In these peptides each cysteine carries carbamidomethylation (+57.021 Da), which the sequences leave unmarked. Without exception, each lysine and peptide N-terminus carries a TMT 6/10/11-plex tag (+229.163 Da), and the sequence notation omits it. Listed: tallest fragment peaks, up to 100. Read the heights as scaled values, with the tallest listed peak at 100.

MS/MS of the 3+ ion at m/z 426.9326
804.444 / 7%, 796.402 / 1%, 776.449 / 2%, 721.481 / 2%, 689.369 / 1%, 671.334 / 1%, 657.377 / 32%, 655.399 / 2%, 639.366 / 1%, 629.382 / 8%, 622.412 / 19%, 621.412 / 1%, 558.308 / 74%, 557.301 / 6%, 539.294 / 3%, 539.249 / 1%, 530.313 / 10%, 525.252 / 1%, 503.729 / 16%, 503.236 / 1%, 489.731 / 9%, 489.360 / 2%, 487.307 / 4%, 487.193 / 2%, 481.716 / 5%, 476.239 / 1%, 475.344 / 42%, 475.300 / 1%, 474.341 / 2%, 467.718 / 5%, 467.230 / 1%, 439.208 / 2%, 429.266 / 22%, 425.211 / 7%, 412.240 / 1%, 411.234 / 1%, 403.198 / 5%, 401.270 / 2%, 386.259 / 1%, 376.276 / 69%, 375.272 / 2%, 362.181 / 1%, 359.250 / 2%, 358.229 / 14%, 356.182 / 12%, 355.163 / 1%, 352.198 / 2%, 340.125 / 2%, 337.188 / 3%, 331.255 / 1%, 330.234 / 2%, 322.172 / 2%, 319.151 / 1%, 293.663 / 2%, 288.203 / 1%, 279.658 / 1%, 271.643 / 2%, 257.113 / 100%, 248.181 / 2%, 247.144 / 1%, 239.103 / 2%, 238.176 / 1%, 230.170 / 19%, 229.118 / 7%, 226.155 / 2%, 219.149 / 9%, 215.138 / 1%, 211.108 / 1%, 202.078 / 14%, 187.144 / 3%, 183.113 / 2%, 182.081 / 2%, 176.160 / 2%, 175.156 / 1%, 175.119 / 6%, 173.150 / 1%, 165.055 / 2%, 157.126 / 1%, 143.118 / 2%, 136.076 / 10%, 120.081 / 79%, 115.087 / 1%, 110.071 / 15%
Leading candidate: QAEVFVK
Conf.: 99%
Not ruled out: none in contention
Monoisotopic mass: 1277.7749 Da
Precursor error: +0.8 ppm
Bond coverage: 6 of 6
Source protein: Uncharacterized protein (EU348_03075, A0A411DIV3)
Residues: 81-87
Residues the ladder does not order: none
Fragment ions: 376.28 [y1], 475.34 [y2], 238.18 [y2²⁺], 622.41 [y3], 721.48 [y4], 358.23 [b1], 429.27 [b2], 558.31 [b3], 657.38 [b4], 804.44 [b5], 359.25 [y1-NH3], 412.24 [b2-NH3], 639.37 [b4-H2O], 330.23 [a1], 401.27 [a2], 530.31 [a3], 629.38 [a4], 776.45 [a5], 211.11 [int. EV-H2O], 219.15 [int. VF-CO], 229.12 [int. EV], 247.14 [int. VF], 120.08 [imm F], 230.17 [whole tag]

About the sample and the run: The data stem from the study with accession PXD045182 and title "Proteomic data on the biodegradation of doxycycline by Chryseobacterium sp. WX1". Sample species: Chryseobacterium sp. P567. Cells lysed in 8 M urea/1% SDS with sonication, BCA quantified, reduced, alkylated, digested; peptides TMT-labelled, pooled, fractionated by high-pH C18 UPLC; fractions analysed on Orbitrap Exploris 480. The digestion used trypsin. The instrument in this experiment was Orbitrap Exploris 480; ions were fragmented by HCD.